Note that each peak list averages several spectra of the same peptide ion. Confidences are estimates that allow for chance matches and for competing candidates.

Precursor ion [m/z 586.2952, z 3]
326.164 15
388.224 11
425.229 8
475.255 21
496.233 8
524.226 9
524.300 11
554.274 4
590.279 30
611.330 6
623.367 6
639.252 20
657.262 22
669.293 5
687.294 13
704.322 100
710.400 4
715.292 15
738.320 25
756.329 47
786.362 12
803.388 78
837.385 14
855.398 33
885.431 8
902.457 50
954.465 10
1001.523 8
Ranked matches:
#1 EDSPIDVVVVNDSGGVR, 0.99
Mods: none
Elemental formula: C73H121N21O29
Matched intensity: 93%
Marked peaks: 388.224 [y(4)]; 475.255 [y(5)]; 590.279 [y(6)]; 704.322 [y(7)]; 803.388 [y(8)]; 902.457 [y(9)]; 1001.523 [y(10)]; 657.262 [b(6)]; 756.329 [b(7)]; 855.398 [b(8)]; 954.465 [b(9)]; 687.294 [y(7)-NH3]; 786.362 [y(8)-NH3]; 885.431 [y(9)-NH3]; 524.226 [b(5)-H2O]; 639.252 [b(6)-H2O]; 738.320 [b(7)-H2O]; 837.385 [b(8)-H2O]; 326.164 [internal-PID]; 425.229 [internal-PIDV]; 524.300 [internal-PIDVV]; 623.367 [internal-PIDVVV]

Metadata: The sample analysed here came from Zea mays. Fragmentation technique: CID.